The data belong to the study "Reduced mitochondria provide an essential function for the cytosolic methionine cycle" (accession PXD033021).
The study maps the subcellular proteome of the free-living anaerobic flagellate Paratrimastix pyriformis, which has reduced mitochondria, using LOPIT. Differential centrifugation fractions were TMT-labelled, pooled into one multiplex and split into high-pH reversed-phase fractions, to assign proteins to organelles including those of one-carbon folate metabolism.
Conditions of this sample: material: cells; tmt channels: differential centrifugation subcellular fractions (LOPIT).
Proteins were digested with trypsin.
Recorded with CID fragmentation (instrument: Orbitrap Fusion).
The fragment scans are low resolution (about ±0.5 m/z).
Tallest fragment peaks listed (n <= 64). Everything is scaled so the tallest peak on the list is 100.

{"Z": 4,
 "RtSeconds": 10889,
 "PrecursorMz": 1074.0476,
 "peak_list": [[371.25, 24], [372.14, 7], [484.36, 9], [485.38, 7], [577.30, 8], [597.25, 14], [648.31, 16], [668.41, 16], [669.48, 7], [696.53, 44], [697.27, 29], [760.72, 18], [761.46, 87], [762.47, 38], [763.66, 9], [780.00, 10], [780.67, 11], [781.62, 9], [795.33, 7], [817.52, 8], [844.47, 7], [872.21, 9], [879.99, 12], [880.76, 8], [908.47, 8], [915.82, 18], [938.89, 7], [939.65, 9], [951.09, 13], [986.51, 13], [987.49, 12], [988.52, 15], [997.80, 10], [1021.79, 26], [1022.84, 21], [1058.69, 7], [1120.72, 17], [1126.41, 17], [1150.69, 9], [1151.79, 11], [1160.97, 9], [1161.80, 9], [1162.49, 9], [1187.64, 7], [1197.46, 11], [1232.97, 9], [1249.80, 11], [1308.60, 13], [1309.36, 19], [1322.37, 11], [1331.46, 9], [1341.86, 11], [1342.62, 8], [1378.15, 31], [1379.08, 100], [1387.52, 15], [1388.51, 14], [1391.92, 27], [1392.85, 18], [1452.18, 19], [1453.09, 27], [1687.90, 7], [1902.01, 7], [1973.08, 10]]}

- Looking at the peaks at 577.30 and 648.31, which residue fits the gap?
  Observed difference: 71.01. Matching residue: alanine (A). Residue mass: 71.04.

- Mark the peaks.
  {"371.25": "y3", "372.14": "y3 iso1", "484.36": "y4", "577.30": "b3", "648.31": "b4", "668.41": "y6", "669.48": "y6 iso1", "696.53": "y13++", "761.46": "b5", "762.47": "b5 iso1", "780.00": "b13++", "817.52": "y15++", "844.47": "b14++", "879.99": "b15++", "939.65": "y9", "951.09": "b17++", "986.51": "b18++", "1021.79": "b19++", "1058.69": "b8", "1126.41": "y20++", "1187.64": "b9", "1197.46": "y22++", "1232.97": "y23++", "1378.15": "b25-H2O++", "1387.52": "b25++", "1391.92": "y13", "1392.85": "y13 iso1", "1687.90": "b14"}

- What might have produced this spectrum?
  [TMT6plex]-EAFALPEAEGDQAEAAAAAEEEETLEPNQLSALALLVPR (0.99)

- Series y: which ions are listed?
  y3, y4, y6, y9, y13, y15, y20, y22 and y23.

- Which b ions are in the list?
  b3, b4, b5, b8, b9, b13, b14, b15, b17, b18, b19 and b25.